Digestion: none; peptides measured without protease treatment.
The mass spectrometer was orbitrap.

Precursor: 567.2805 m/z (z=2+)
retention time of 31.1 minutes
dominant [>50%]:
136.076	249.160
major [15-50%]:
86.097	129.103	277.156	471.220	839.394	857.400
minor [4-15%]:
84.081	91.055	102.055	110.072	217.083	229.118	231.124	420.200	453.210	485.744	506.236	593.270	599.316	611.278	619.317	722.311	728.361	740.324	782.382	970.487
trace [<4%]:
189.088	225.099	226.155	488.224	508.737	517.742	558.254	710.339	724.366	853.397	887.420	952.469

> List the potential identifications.
1. YLEEKHSEV | 99%

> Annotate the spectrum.
136.076 -> immonium Y | 249.160 -> a2 | 857.400 -> y7 | 471.220 -> y4 | 277.156 -> b2 | 839.394 -> y7-H2O | 86.097 -> immonium L/I | 84.081 -> immonium K-NH3 | 485.744 -> y8++ | 728.361 -> y6 | 110.072 -> immonium H | 599.316 -> y5 | 970.487 -> y8 | 782.382 -> b6-H2O | 217.083 -> internal SE | 229.118 -> y2-H2O | 420.200 -> y7-H2O++ | 453.210 -> y4-H2O | 102.055 -> immonium E | 952.469 -> y8-H2O | 508.737 -> b8++ | 189.088 -> internal SE-CO | 225.099 -> internal HS | 887.420 -> b7 | 710.339 -> y6-H2O